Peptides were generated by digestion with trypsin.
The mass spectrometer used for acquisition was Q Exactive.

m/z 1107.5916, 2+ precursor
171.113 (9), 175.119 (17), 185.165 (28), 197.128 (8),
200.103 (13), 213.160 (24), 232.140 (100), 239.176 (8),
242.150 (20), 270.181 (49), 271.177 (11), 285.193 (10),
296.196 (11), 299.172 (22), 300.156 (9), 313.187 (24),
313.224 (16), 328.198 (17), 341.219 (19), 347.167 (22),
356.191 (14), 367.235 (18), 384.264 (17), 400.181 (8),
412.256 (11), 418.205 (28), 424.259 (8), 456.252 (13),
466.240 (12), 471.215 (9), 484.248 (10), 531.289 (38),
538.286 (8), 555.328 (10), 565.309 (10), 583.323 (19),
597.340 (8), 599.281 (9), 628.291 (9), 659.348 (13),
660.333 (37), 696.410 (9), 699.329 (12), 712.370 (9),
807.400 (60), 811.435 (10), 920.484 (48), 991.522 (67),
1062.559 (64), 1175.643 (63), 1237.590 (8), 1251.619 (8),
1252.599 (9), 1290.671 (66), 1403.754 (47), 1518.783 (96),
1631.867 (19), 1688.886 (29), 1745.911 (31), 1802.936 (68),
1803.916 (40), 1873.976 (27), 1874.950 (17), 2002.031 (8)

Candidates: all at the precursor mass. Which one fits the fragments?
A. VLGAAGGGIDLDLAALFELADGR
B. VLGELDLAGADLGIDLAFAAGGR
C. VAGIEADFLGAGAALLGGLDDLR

Option A: VLGAAGGGIDLDLAALFELADGR.

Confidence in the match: 99%
Fragment matches:
171.11  internal-LG
175.12  y1
185.17  a2
200.10  internal-GAA
213.16  b2
232.14  y2
242.15  internal-LGA
270.18  b3
300.16  internal-DLA
313.19  internal-LGAA
313.22  a4
341.22  b4
347.17  y3
384.26  a5
412.26  b5
418.21  y4
531.29  y5
555.33  a8
565.31  b8-H2O
583.32  b8
660.33  y6
696.41  b9
807.40  y7
811.44  b10
920.48  y8
991.52  y9
1062.56  y10
1175.64  y11
1290.67  y12
1403.75  y13
1518.78  y14
1631.87  y15
1688.89  y16
1745.91  y17
1802.94  y18
1873.98  y19
2002.03  y21